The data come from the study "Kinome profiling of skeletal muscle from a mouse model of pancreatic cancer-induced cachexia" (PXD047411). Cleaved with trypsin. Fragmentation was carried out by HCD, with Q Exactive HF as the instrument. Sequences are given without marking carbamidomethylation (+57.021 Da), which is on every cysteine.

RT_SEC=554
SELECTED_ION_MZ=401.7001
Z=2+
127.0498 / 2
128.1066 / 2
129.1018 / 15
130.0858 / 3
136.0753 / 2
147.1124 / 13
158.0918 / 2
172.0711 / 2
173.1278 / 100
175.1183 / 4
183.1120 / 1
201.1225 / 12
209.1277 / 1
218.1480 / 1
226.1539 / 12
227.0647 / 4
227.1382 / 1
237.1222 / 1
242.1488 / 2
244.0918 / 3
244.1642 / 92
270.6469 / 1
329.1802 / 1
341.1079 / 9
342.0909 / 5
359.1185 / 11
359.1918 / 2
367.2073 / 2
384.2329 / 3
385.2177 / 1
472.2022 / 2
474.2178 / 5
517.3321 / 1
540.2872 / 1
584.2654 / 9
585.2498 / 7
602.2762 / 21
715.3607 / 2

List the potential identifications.
1) SLQDDPK: high, 99%

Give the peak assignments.
y1-H2O = 129.10, y1-NH3 = 130.09, y1 = 147.11, a2 = 173.13, b2-H2O = 183.11, b2 = 201.12, y2-H2O = 226.15, y2-NH3 = 227.14, int. LQ = 242.15, int. QD = 244.09, y2 = 244.16, b3 = 329.18, int. QDD = 359.12, y3 = 359.19, int. LQDD = 472.20, y4 = 474.22, y5-H2O = 584.27, y5-NH3 = 585.25, y5 = 602.28, y6 = 715.36

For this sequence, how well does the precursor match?
Calculated m/z: 401.7007; error: -1.5 ppm.

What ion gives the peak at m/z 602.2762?
At m/z 602.2762 the ion is y5, which denotes the last 5 residues (QDDPK), charge 1+.

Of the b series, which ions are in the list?
b2 and b3.

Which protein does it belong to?
Nebulin (Neb, A0A571BF58), residues 1099 to 1105.